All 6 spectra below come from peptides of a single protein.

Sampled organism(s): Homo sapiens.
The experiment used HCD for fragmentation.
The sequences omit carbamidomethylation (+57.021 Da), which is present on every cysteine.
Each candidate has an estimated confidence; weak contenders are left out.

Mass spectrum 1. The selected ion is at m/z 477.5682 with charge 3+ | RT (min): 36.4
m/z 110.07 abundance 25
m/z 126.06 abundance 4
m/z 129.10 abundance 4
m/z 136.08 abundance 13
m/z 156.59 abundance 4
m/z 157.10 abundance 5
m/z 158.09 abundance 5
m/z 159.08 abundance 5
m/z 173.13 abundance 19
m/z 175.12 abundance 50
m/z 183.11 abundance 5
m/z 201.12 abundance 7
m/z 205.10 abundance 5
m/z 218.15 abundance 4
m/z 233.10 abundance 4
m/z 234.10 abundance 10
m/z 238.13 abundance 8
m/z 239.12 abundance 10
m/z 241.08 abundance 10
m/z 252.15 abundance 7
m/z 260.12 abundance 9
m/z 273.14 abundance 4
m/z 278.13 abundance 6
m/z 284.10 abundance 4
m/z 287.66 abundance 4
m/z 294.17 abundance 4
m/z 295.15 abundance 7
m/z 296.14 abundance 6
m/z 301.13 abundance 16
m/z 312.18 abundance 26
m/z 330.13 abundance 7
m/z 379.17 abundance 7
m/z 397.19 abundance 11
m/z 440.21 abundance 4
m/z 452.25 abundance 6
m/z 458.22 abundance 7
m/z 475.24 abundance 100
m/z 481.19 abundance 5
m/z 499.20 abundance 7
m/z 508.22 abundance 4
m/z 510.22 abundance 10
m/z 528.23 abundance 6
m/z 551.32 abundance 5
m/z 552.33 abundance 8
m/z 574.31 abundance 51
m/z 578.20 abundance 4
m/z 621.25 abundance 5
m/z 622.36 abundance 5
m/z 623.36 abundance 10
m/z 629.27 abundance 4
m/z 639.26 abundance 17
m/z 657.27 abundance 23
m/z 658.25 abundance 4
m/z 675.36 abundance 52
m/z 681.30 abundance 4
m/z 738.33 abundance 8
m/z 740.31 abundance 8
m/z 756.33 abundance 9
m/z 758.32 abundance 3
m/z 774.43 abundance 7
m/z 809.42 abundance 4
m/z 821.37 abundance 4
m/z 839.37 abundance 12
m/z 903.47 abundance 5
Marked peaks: 110.07 -> immonium H | 136.08 -> immonium Y | 156.59 -> y2++ | 158.09 -> y1-NH3 | 159.08 -> b2 | 173.13 -> VT-CO internal | 175.12 -> y1 | 183.11 -> VT-H2O internal | 201.12 -> VT internal | 205.10 -> TM-CO internal | 233.10 -> TM internal | 238.13 -> y3++ | 239.12 -> TH internal | 273.14 -> YH-CO internal | 278.13 -> b3-H2O | 287.66 -> y4++ | 294.17 -> y2-H2O | 295.15 -> y2-NH3 | 296.14 -> b3 | 301.13 -> YH internal | 312.18 -> y2 | 379.17 -> b4-H2O | 397.19 -> b4 | 458.22 -> y3-NH3 | 475.24 -> y3 | 499.20 -> HTME internal | 510.22 -> b5-H2O | 528.23 -> b5 | 574.31 -> y4 | 629.27 -> a6 | 639.26 -> b6-H2O | 657.27 -> b6 | 675.36 -> y5 | 738.33 -> b7-H2O | 756.33 -> b7 | 774.43 -> y6 | 839.37 -> b8-H2O | 903.47 -> y7
Leading candidate: GTHTMEVTVYHR [high]

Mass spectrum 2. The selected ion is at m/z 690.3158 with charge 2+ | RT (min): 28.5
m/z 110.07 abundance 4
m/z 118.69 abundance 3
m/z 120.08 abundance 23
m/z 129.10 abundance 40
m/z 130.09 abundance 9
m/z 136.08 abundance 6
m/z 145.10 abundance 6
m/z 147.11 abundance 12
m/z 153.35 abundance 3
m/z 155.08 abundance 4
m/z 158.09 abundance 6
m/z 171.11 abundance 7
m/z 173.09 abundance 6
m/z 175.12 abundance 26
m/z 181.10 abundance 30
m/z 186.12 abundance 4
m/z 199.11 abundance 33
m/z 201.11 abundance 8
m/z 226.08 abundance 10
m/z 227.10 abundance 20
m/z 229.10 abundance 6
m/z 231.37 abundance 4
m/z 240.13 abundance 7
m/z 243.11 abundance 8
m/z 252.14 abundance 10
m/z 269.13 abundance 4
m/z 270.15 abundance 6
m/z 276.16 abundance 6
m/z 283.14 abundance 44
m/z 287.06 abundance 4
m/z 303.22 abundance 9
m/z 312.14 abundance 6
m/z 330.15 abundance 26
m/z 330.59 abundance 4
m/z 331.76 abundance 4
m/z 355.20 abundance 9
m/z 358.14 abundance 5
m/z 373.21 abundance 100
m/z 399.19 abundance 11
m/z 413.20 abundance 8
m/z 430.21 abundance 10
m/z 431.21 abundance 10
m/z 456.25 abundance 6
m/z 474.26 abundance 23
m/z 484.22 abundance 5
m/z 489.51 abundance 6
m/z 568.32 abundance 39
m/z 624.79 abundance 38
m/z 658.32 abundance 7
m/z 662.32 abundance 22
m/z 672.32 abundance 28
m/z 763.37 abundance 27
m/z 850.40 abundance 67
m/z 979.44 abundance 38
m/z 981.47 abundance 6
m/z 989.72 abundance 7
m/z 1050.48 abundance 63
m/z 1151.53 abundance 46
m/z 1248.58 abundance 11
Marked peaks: 129.10 -> y1-H2O | 130.09 -> y1-NH3 | 145.10 -> TA-CO internal | 147.11 -> y1 | 155.08 -> TA-H2O internal | 171.11 -> PT-CO internal | 173.09 -> TA internal | 181.10 -> PT-H2O internal | 199.11 -> PT internal | 201.11 -> a2 | 227.10 -> PE internal | 229.10 -> b2 | 252.14 -> PTA-H2O internal | 270.15 -> PTA internal | 276.16 -> y2 | 312.14 -> b3-H2O | 330.15 -> b3 | 355.20 -> y3-H2O | 373.21 -> y3 | 399.19 -> PTAE internal | 456.25 -> y4-H2O | 474.26 -> y4 | 624.79 -> y12++ | 662.32 -> y6 | 763.37 -> y7 | 850.40 -> y8 | 979.44 -> y9 | 1050.48 -> y10 | 1151.53 -> y11 | 1248.58 -> y12
Leading candidate: MPTAESTGMTPEK [high]

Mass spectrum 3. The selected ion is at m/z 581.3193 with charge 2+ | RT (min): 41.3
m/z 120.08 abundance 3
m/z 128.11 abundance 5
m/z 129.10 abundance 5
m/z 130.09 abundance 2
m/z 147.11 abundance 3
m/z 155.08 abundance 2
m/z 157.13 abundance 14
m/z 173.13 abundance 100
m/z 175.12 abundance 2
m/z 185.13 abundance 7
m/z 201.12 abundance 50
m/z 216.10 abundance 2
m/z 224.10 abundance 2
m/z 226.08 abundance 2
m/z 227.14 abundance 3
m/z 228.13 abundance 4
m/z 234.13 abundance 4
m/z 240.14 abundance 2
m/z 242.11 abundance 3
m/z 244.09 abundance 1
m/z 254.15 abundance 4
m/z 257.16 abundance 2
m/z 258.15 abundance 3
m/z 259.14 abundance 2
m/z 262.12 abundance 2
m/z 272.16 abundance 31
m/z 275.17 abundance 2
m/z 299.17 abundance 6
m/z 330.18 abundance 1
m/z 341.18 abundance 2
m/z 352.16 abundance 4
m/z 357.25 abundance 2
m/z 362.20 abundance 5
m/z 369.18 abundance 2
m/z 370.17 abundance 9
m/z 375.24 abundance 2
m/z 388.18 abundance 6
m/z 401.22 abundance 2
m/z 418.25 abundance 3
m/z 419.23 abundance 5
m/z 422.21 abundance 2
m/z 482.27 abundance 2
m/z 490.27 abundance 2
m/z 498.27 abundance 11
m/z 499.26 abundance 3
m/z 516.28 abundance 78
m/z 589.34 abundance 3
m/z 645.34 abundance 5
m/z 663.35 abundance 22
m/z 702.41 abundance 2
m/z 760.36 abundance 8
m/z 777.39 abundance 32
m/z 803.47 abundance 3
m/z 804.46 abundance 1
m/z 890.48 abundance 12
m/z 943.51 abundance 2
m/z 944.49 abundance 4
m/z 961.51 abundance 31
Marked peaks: 120.08 -> immonium F | 129.10 -> y1-H2O | 130.09 -> y1-NH3 | 147.11 -> y1 | 155.08 -> PG internal | 157.13 -> IA-CO internal | 173.13 -> a2 | 185.13 -> IA internal | 201.12 -> b2 | 216.10 -> SQ internal | 224.10 -> PGS-H2O internal | 228.13 -> LN internal | 234.13 -> NF-CO internal | 242.11 -> PGS internal | 254.15 -> b3-H2O | 257.16 -> y2-H2O | 258.15 -> y2-NH3 | 262.12 -> NF internal | 272.16 -> b3 | 275.17 -> y2 | 299.17 -> ALN internal | 362.20 -> y3 | 370.17 -> PGSQ internal | 401.22 -> y4-H2O | 419.23 -> y4 | 482.27 -> b5-NH3 | 498.27 -> y5-H2O | 516.28 -> y5 | 645.34 -> y6-H2O | 663.35 -> y6 | 760.36 -> y7-NH3 | 777.39 -> y7 | 890.48 -> y8 | 943.51 -> y9-H2O | 944.49 -> y9-NH3 | 961.51 -> y9
Leading candidate: SIALNFPGSQK [high]

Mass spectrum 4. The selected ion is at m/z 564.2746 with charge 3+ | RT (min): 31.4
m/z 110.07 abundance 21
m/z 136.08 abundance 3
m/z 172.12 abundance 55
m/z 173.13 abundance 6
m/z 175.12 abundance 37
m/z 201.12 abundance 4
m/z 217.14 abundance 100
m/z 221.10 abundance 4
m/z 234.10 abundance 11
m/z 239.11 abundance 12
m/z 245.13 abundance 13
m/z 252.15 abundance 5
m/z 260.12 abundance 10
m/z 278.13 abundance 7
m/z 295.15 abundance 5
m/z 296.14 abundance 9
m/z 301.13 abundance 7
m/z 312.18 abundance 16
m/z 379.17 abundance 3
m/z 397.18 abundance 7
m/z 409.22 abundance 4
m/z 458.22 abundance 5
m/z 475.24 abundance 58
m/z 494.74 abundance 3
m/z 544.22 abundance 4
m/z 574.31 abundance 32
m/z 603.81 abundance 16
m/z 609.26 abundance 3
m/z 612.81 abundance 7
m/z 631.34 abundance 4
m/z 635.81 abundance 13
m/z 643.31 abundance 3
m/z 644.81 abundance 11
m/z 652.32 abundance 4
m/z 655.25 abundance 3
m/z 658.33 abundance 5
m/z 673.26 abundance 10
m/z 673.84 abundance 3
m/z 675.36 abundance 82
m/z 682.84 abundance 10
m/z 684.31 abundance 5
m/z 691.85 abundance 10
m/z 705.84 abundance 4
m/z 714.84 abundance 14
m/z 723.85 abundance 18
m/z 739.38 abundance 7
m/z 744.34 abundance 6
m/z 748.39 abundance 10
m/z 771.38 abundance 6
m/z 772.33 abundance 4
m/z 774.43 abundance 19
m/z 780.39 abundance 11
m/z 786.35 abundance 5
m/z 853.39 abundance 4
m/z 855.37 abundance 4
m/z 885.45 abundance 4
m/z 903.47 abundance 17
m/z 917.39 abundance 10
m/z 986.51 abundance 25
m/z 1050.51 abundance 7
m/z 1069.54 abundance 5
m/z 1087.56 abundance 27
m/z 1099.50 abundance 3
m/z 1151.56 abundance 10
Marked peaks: 110.07 -> immonium H | 136.08 -> immonium Y | 173.13 -> VT-CO internal | 175.12 -> y1 | 201.12 -> VT internal | 217.14 -> a2 | 221.10 -> TH-H2O internal | 239.11 -> TH internal | 245.13 -> b2 | 278.13 -> GTH-H2O internal | 295.15 -> y2-NH3 | 296.14 -> GTH internal | 301.13 -> YH internal | 312.18 -> y2 | 397.18 -> GTHT internal | 409.22 -> LGTH internal | 458.22 -> y3-NH3 | 475.24 -> y3 | 574.31 -> y4 | 612.81 -> y10-CH4SO++ | 635.81 -> y10-H2O++ | 644.81 -> y10++ | 658.33 -> y5-NH3 | 675.36 -> y5 | 691.85 -> y12-CH4SO++ | 714.84 -> y12-H2O++ | 723.85 -> y12++ | 748.39 -> y13-CH4SO++ | 771.38 -> y13-H2O++ | 774.43 -> y6 | 780.39 -> y13++ | 853.39 -> b8-CH4SO | 903.47 -> y7 | 917.39 -> b8 | 986.51 -> y8-CH4SO | 1050.51 -> y8 | 1087.56 -> y9-CH4SO | 1099.50 -> b10-H2O | 1151.56 -> y9
Leading candidate: MLGTHTM[Oxidation]EVTVYHR [high]

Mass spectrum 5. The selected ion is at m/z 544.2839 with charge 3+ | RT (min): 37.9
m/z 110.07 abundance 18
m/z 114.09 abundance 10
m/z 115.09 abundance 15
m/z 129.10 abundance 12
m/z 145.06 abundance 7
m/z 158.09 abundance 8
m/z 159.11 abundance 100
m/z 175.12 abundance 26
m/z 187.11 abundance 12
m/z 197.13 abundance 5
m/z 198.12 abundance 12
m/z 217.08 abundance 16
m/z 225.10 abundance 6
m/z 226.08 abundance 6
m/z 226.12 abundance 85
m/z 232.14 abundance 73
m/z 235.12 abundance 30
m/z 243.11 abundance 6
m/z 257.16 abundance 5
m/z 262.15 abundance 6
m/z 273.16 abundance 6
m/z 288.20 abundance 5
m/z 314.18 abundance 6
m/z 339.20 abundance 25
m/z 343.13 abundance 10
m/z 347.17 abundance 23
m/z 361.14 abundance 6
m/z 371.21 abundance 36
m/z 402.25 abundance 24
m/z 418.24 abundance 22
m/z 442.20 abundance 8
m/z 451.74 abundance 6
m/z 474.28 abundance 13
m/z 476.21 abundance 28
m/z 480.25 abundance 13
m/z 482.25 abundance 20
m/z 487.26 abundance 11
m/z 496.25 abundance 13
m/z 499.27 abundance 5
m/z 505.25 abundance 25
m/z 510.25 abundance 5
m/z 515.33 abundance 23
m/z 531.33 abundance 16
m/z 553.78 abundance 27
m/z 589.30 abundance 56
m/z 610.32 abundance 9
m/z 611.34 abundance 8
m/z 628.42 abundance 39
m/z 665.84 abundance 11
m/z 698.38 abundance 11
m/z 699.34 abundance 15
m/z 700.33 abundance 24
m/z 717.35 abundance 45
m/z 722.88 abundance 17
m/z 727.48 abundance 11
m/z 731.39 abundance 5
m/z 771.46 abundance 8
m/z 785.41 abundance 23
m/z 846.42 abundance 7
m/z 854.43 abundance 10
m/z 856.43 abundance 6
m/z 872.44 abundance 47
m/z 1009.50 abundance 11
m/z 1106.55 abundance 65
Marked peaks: 110.07 -> immonium H | 158.09 -> y1-NH3 | 159.11 -> a2 | 175.12 -> y1 | 187.11 -> b2 | 288.20 -> y2 | 339.20 -> PQL internal | 371.21 -> b7-H2O++ | 474.28 -> y3 | 496.25 -> y8-H2O++ | 505.25 -> y8++ | 553.78 -> y9++ | 610.32 -> y10++ | 611.34 -> y4 | 665.84 -> y11-NH3++ | 698.38 -> y5 | 722.88 -> y12++ | 785.41 -> y6 | 854.43 -> y7-H2O | 872.44 -> y7 | 1009.50 -> y8 | 1106.55 -> y9
Leading candidate: SVPQLPHSSSHWLR [fairly high]

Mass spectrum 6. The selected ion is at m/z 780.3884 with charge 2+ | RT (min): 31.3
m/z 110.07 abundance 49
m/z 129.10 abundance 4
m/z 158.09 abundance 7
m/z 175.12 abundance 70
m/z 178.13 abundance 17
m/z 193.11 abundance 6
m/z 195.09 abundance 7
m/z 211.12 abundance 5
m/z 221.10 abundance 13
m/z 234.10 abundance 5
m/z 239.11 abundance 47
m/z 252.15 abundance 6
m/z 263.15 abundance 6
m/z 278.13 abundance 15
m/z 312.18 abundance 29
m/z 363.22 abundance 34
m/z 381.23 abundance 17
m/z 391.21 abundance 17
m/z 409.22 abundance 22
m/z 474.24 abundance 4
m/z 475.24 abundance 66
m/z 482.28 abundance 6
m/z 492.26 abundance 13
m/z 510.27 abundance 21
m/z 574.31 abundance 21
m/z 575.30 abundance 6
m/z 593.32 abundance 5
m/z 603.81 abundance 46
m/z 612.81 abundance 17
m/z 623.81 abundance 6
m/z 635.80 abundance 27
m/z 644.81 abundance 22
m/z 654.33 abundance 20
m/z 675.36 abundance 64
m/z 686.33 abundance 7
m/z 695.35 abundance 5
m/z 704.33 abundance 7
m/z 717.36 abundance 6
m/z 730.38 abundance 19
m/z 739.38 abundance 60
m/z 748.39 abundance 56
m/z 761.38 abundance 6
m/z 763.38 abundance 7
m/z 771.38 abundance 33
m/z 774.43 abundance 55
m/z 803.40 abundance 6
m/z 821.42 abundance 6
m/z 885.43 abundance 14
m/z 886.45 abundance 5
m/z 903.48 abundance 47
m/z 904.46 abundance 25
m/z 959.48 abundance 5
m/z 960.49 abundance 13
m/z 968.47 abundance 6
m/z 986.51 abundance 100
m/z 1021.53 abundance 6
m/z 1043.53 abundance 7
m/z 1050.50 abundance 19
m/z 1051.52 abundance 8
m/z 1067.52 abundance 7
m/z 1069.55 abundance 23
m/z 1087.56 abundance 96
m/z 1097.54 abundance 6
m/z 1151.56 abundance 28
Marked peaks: 110.07 -> immonium H | 158.09 -> y1-NH3 | 175.12 -> y1 | 211.12 -> TH-CO internal | 221.10 -> TH-H2O internal | 239.11 -> TH internal | 312.18 -> y2 | 381.23 -> a4 | 391.21 -> b4-H2O | 409.22 -> b4 | 475.24 -> y3 | 482.28 -> a5 | 492.26 -> b5-H2O | 510.27 -> b5 | 574.31 -> y4 | 612.81 -> y10-CH4SO++ | 635.80 -> y10-H2O++ | 644.81 -> y10++ | 675.36 -> y5 | 686.33 -> y11-H2O++ | 748.39 -> precursor-CH4SO++ | 771.38 -> precursor-H2O++ | 774.43 -> y6 | 821.42 -> b8-CH4SO | 886.45 -> y7-NH3 | 903.48 -> y7 | 986.51 -> y8-CH4SO | 1021.53 -> b10-CH4SO | 1050.50 -> y8 | 1067.52 -> b10-H2O | 1087.56 -> y9-CH4SO | 1151.56 -> y9
Leading candidate: LGTHTM[Oxidation]EVTVYHR [high]

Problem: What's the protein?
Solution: Melanocyte protein PMEL (PMEL, P40967).

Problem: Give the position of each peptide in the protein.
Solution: SIALNFPGSQK (85-95), MLGTHTMEVTVYHR (178-191), LGTHTMEVTVYHR (179-191), GTHTMEVTVYHR (180-191), MPTAESTGMTPEK (366-378), SVPQLPHSSSHWLR (626-639).

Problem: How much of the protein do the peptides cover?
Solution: 8%, that is 52 of 661 residues.